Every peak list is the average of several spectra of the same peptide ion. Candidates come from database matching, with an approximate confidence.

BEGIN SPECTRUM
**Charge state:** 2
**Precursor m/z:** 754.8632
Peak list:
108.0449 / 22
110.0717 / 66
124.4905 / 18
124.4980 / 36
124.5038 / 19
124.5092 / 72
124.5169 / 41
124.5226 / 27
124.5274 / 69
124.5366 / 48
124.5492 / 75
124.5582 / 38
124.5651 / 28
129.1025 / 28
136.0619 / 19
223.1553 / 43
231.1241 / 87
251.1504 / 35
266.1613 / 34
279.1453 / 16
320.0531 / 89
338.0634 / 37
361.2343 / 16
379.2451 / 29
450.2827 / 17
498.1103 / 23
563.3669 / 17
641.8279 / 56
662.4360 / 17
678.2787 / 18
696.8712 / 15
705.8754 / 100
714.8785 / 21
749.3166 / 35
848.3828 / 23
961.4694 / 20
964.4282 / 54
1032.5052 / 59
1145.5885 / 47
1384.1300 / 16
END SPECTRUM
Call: KHIALVAH(ph)DHC(cam)K (0.90)
Chemical formula: C62H102N21O19PS; Calculated monoisotopic mass: 1507.7119 Da; Intensity explained: 21%; Source protein: Methylglyoxal synthase (mgsA, P0A731); Protein positions: 12-23; Stretches of unproven order: K1-H2, A7-K12
Interpreted peaks: 705.8754 precursor-H3PO4²⁺; 110.0717 imm(H); 266.1613 b2; 379.2451 b3; 129.1025 y1-H2O; 450.2827 b4; 563.3669 b5; 662.4360 b6; 361.2343 b3-H2O

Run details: Material from Escherichia coli was analysed. The data were collected using HCD fragmentation.